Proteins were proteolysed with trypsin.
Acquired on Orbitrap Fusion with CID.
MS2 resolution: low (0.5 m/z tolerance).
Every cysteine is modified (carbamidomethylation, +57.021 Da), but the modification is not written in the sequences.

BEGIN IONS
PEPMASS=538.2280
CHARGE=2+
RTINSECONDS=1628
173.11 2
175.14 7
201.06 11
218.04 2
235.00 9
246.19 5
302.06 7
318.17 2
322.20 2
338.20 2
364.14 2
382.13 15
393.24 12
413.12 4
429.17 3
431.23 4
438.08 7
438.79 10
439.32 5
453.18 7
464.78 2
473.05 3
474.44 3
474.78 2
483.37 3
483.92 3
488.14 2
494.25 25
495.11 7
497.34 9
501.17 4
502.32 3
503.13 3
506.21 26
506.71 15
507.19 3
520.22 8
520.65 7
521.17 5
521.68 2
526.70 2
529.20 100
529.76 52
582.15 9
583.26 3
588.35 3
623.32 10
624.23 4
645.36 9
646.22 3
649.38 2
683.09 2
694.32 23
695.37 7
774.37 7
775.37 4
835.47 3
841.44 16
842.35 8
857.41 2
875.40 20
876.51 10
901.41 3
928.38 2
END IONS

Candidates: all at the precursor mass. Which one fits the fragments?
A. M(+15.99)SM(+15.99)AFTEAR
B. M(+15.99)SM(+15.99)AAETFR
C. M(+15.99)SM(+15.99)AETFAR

The answer is C. A count of matched b and y ions gives 11 for A, 11 for B and 15 for C.

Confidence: almost certain
Matched peaks: 175.14 y1, 235.00 b2, 246.19 y2, 364.14 b3-H2O, 382.13 b3, 393.24 y3, 453.18 b4, 494.25 y4, 495.11 y4 isotope, 529.20 parent-H2O++, 582.15 b5, 583.26 b5 isotope, 623.32 y5, 624.23 y5 isotope, 694.32 y6, 695.37 y6 isotope, 841.44 y7, 842.35 y7 isotope, 901.41 b8, 928.38 y8